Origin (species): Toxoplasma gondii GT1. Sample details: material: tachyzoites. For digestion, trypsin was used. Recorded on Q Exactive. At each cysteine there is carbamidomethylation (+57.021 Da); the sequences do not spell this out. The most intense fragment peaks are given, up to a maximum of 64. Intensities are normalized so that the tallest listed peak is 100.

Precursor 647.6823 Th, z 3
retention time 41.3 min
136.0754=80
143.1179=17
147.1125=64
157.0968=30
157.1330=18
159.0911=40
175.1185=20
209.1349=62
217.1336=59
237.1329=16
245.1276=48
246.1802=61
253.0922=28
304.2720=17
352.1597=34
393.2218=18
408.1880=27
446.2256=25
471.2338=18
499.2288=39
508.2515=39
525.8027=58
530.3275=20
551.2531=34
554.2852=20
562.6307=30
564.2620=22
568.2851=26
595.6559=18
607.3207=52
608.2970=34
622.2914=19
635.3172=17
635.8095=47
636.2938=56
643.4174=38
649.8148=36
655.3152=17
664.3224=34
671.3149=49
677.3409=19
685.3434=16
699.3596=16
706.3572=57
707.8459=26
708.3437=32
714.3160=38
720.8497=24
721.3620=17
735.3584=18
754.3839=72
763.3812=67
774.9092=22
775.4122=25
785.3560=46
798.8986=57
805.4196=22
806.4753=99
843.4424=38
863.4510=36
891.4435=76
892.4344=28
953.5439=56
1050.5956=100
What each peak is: y1 +K (147.1125) | y2 +V (246.1802) | y5 +NAV (530.3275) | y6 +L (643.4174) | y7 +Y (806.4753) | y8 +F (953.5439) | y9 +P (1050.5956) | y9^2 (525.8027) | y13^2 (774.9092) | y14^2 +H (843.4424) | y14^3 (562.6307) | y15^3 +V (595.6559) | b2 +GV (157.0968) | b4 +VH (393.2218) | b5 +D (508.2515) | b6 +V (607.3207) | b7 +F (754.3839) | b8 +H (891.4435) | b8^2 (446.2256) | b10^2 +PF (568.2851) | b11^2 +Y (649.8148) | b12^2 +L (706.3572) | b13^2 +N (763.3812) | b14^2 +A (798.8986) | a8 (863.4510) | internal PF-CO (217.1336) | internal VH (237.1329) | internal PF (245.1276) | internal HD (253.0922) | internal VHD (352.1597) | internal PFY (408.1880) | internal HDVF (499.2288) | internal PFYLN (635.3172) | Imm-Y (136.0754) | y13^2 isotope (775.4122)
Top hit: GVVHDVFHPFYLNAVVK (0.99)
Modified residues: none
Molecular formula: C94H137N23O22
Mass error: -3.0 ppm
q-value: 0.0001
From protein: Dihydropteroate synthase (TGGT1_259550, A0A125YWG2)
Residues: 147-163
Species: Toxoplasma gondii